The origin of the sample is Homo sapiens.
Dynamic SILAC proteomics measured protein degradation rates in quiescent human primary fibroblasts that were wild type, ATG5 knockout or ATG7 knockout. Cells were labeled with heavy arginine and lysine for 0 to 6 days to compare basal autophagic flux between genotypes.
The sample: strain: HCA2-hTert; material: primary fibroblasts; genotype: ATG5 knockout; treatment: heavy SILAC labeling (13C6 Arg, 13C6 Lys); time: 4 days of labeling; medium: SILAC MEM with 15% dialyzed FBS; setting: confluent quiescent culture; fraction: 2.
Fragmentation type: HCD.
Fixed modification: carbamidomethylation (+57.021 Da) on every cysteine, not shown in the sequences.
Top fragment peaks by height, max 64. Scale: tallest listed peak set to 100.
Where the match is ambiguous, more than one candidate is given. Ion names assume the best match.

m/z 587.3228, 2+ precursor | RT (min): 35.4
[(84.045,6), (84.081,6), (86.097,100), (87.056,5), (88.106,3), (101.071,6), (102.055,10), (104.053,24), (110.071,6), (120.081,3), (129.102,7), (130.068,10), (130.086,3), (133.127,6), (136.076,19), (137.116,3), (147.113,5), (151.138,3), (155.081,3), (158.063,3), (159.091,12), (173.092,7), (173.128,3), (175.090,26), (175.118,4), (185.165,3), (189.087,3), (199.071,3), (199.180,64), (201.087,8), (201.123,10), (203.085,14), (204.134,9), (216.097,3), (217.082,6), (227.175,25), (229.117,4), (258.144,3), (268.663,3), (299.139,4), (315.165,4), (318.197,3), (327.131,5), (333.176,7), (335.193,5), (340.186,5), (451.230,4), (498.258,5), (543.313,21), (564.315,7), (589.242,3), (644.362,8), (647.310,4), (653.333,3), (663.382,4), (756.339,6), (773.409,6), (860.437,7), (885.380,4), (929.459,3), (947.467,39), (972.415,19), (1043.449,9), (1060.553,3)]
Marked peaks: 84.05 [Imm-E-18], 84.08 [Imm-K-17], 86.10 [Imm-L/I], 102.06 [Imm-E], 129.10 [y1-18], 130.09 [y1-17], 147.11 [y1], 173.13 [LS-28 internal], 189.09 [SE-28 internal], 199.07 [SE-18 internal], 199.18 [a2], 201.12 [LS internal], 204.13 [y2], 217.08 [SE internal], 227.18 [b2], 315.17 [y3-18], 333.18 [y3], 340.19 [PIE internal], 543.31 [y5], 644.36 [y6], 773.41 [y7], 860.44 [y8], 929.46 [y9-18], 947.47 [y9], 1060.55 [y10]
Possible peptides: {"LLSSETPIEGK": "firm, 99%"}
Mods: none | Chemical formula: C51H88N12O19 | Calculated mass: 1172.6289 Da | Error: +1.9 ppm | Bonds covered: 9 of 10 | Taxon: Homo sapiens | Measured neutral mass: 1172.631 Da | Stretches of unproven order: P7-I8